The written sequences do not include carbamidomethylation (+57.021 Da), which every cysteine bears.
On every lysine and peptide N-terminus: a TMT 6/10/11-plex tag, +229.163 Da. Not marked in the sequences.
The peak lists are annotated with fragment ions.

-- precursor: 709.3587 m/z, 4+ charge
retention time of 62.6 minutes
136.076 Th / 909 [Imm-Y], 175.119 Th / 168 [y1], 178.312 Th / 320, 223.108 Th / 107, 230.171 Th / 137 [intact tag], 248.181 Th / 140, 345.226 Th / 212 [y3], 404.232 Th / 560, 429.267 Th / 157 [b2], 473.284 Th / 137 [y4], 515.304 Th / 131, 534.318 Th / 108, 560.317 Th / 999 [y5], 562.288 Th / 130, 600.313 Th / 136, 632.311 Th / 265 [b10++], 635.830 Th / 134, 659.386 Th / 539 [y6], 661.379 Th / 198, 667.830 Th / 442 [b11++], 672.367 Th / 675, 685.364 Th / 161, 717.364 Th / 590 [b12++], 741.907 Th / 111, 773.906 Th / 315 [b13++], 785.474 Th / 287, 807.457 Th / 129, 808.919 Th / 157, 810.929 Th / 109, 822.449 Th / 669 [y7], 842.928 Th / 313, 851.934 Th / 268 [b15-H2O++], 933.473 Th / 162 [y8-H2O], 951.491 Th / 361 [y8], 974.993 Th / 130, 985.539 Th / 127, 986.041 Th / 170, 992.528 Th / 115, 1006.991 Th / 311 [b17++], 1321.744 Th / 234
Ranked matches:
- QAPM(+15.99)GTGTHHAVLSSYEYVSQGLR: 0.80
- QAPMGTGTH(+15.99)HAVLSSYEYVSQGLR: 0.05
- QAPMGTGTHH(+15.99)AVLSSYEYVSQGLR: 0.05
Same sequence; the site is what is uncertain.
Observed mass: 2833.406 Da

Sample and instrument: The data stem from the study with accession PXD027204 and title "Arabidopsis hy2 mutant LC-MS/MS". Source species: Arabidopsis thaliana. Protease used: trypsin. Spectra were acquired by HCD fragmentation; the instrument was Orbitrap Fusion Lumos.